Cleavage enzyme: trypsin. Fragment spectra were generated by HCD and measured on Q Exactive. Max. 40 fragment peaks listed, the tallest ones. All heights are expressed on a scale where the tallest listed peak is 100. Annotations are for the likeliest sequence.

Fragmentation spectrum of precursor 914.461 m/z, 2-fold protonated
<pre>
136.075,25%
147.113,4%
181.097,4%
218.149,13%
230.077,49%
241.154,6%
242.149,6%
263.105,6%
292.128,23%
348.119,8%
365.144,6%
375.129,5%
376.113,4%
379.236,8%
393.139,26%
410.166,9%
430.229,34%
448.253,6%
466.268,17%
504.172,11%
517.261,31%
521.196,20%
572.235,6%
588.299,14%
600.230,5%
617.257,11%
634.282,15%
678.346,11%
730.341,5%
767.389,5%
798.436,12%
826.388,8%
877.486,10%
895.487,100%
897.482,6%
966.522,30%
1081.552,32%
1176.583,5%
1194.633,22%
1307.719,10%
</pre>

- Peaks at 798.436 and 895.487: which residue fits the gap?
  With a residue mass of 97.053, proline (P) matches the gap of 97.051.

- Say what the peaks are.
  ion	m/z
y1	147.113
y2	218.149
y4	430.229
y5	517.261
y6	588.299
y8	798.436
y9	895.487
y10	966.522
y11	1081.552
y12	1194.633
y13	1307.719
b2	230.077
b3	393.139
b4	521.196
b5	634.282
b3-18	375.129
b3-17	376.113
b4-17	504.172
b5-17	617.257
b6-17	730.341
a3	365.144
internal QL	242.149
internal YQ	292.128
internal APPL	379.236
internal PPLAS	466.268
imm. Y	136.075

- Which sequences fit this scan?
  DNYQLLDAPPLASPDAK
Estimated confidence: 99%
Also possible: none close

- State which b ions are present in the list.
  b2, b3, b4 and b5.

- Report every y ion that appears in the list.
  y1, y2, y4, y5, y6, y8, y9, y10, y11, y12 and y13.

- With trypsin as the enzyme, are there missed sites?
  None were missed.

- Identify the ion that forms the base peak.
  The peak at m/z 895.487 is assigned to y9, which represents the last 9 residues (PPLASPDAK), charge 1+.